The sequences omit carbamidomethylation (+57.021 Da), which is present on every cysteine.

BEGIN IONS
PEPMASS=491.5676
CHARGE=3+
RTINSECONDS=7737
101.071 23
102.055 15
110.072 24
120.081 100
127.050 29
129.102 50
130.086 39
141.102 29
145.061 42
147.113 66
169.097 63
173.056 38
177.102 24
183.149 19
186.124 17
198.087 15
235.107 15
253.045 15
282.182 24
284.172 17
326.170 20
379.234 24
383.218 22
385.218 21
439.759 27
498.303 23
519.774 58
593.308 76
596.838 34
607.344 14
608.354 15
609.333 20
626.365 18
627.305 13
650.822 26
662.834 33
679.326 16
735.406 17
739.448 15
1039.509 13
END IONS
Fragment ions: 102.055 is imm(E), 120.081 is imm(F), 129.102 is y1-H2O+, 130.086 is y1-NH3+, 145.061 is a2+, 147.113 is y1+, 173.056 is b2+, 235.107 is internal-FS, 383.218 is y6++, 439.759 is y7++, 519.774 is y8++, 593.308 is y9++, 650.822 is y10++, 679.326 is y11++
Match: DGDFCIRVFSEK
Confidence: confident
Modified residues: only the fixed ones
Formula: C64H97N17O21S
Explained intensity: 50%
Observed mass: 1471.681 Da

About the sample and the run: Biological source: Homo sapiens. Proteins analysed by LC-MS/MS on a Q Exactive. The sample: method: Q Exactive, LC-MS/MS. Protein digestion was performed with trypsin. Peptide fragmentation: HCD.